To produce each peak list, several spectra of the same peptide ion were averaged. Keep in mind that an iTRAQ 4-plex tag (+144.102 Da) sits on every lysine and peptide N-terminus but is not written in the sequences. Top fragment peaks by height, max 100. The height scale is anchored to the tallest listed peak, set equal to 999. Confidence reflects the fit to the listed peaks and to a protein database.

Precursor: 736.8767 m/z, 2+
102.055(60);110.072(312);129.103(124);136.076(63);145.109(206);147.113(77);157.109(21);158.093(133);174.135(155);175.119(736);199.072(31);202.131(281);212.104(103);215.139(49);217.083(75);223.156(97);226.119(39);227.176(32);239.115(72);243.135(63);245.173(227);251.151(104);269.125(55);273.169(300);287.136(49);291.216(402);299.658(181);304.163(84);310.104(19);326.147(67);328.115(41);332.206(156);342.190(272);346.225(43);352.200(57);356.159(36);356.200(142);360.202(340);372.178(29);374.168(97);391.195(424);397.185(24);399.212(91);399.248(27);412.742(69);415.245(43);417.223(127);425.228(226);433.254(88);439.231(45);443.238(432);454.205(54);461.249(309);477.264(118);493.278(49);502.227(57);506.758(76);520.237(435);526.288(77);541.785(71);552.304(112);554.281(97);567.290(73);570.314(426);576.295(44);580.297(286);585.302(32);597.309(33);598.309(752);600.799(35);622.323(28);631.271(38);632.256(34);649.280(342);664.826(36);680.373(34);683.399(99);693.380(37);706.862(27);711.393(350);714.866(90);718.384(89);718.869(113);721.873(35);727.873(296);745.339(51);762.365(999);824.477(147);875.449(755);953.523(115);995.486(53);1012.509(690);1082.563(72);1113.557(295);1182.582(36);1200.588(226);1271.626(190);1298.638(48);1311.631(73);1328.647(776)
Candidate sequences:
  GASTHILEESER | very strong, 99%
PTMs: only the fixed ones
Theoretical neutral mass: 1471.7389 Da
Bonds covered: 11 of 11
Residues the ladder does not order: none
Explained peaks: 102.055 = imm(E), 110.072 = imm(H), 145.109 = whole tag, 157.109 = y1-H2O, 158.093 = y1-NH3, 174.135 = a1, 175.119 = y1, 199.072 = ES-H2O internal, 202.131 = b1, 215.139 = LE-CO internal, 217.083 = ES internal, 223.156 = HI-CO internal, 227.176 = IL internal, 239.115 = TH internal, 243.135 = LE internal, 245.173 = a2, 251.151 = HI internal, 273.169 = b2, 287.136 = y2-NH3, 304.163 = y2, 326.147 = STH internal, 332.206 = a3, 342.190 = b3-H2O, 352.200 = THI internal, 356.200 = b6++, 360.202 = b3, 372.178 = LEE internal, 374.168 = y3-NH3, 391.195 = y3, 397.185 = ASTH internal, 412.742 = b7++, 433.254 = a4, 439.231 = STHI internal, 443.238 = b4-H2O, 461.249 = b4, 477.264 = b8++, 493.278 = HILE internal, 502.227 = y4-H2O, 506.758 = y8++, 520.237 = y4, 541.785 = b9++, 570.314 = a5, 576.295 = b10-H2O++, 580.297 = b5-H2O, 585.302 = b10++, 598.309 = b5, 600.799 = y10++, 631.271 = y5-H2O, 632.256 = y5-NH3, 649.280 = y5, 683.399 = a6, 693.380 = b6-H2O, 711.393 = b6, 727.873 = prec-H2O++, 745.339 = y6-NH3, 762.365 = y6, 824.477 = b7, 875.449 = y7, 953.523 = b8, 995.486 = y8-NH3, 1012.509 = y8, 1082.563 = b9, 1113.557 = y9, 1182.582 = y10-H2O, 1200.588 = y10, 1271.626 = y11, 1298.638 = b11

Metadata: The sample under study is from Plasmodium falciparum. The fragments were produced by HCD.